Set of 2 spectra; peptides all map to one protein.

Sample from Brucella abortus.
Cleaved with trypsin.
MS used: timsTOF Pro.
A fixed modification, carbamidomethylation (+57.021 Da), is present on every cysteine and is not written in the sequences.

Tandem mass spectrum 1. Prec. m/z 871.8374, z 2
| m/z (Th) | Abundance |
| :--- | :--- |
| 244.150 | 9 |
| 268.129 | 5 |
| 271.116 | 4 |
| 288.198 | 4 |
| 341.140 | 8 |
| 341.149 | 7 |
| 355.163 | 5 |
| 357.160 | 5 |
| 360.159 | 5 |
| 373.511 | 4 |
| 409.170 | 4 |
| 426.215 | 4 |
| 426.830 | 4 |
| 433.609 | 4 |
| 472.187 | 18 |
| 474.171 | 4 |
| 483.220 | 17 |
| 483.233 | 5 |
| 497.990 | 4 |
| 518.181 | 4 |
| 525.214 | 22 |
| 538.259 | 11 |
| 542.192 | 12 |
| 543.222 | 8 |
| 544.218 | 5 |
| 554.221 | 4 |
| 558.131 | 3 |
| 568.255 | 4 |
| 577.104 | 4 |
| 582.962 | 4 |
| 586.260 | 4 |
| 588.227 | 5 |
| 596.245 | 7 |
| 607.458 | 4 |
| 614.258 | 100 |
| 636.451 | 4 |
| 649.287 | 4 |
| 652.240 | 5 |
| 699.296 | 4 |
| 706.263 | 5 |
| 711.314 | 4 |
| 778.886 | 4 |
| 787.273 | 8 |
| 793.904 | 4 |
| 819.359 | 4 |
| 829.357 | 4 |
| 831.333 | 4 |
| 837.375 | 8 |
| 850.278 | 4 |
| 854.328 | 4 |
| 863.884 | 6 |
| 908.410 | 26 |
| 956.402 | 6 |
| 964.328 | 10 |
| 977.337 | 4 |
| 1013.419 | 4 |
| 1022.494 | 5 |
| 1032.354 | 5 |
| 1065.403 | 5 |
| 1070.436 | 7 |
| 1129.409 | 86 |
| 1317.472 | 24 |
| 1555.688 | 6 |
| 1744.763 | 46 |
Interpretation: DAAPAGMPGGMGGMGGM[+15.9949]DF (0.95) / DAAPAGMPGGMGGM[+15.9949]GGMDF (0.05)
These differ only in where the modification sits.
Matched peaks (best match): 542.192 y5, 787.273 y8, 1032.354 y11, 1129.409 y12, 1317.472 y14, 355.163 b4, 483.220 b6, 614.258 b7, 711.314 b8, 956.402 b11, 1013.419 b12, 1070.436 b13, 596.245 b7-H2O, 357.160 internal-PAGM

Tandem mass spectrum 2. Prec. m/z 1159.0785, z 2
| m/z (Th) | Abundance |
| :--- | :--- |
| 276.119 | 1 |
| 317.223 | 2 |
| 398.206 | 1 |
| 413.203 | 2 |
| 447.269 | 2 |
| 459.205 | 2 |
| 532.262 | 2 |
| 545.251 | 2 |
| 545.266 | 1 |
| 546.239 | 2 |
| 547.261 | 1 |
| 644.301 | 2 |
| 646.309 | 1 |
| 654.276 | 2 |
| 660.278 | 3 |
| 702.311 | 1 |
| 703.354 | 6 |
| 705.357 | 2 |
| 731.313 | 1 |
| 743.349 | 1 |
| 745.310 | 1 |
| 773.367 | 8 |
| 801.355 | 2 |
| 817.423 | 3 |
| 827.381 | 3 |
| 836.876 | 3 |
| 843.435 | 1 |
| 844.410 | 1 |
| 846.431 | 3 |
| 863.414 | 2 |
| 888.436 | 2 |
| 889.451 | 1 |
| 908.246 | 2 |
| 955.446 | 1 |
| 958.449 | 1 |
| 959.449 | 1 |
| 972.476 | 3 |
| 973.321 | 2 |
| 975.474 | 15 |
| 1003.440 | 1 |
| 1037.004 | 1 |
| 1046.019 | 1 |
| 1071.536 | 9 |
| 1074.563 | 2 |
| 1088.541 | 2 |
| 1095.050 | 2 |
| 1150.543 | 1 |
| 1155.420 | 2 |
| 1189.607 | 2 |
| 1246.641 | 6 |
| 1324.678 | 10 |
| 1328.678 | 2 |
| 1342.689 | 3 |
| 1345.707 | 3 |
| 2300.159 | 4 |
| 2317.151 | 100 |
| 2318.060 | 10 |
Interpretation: INTSEEVAQVGTISANGEAEIGK (0.99)
Matched peaks: 317.223 y3, 703.354 y7, 888.436 y9, 975.474 y10, 1088.541 y11, 1189.607 y12, 1246.641 y13, 1345.707 y14, 545.251 b5, 773.367 b7, 844.410 b8, 972.476 b9, 1071.536 b10, 1342.689 b13, 958.449 y10-NH3, 1328.678 y14-NH3, 1037.004 y21-NH3 2+, 398.206 b4-H2O, 827.381 b8-NH3, 955.446 b9-NH3, 1324.678 b13-H2O, 2317.151 p, 959.449 y10-NH3 isotope

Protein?
Chaperonin GroEL (groEL, P0CB35).

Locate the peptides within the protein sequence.
INTSEEVAQVGTISANGEAEIGK (138-160), DAAPAGMPGGMGGMGGMDF (528-546).

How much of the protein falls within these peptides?
42 of 546 amino acid residues (8%).